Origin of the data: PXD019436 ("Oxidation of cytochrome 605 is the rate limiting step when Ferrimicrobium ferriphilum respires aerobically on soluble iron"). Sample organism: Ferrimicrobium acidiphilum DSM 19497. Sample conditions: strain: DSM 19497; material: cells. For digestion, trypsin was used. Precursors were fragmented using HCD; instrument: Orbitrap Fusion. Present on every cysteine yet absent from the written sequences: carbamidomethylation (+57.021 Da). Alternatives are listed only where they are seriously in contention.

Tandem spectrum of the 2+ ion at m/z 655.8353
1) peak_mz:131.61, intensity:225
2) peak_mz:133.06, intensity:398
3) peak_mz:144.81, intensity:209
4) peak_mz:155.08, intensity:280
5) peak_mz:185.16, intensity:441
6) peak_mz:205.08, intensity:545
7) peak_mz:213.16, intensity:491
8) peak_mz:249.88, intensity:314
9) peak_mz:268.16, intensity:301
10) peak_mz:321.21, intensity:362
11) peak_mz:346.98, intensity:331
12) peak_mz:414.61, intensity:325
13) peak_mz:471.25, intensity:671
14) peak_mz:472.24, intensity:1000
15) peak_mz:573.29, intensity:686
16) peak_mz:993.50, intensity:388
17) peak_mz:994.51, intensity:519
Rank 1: VLSQYFTPGLAN(+0.98)
Match probability: 0.80
Observed mass: 1309.656 Da
Assigned peaks: 155.08 [PG internal], 185.16 [a2], 205.08 [y2], 213.16 [b2], 268.16 [PGL internal], 472.24 [y5], 573.29 [y6], 993.50 [b9]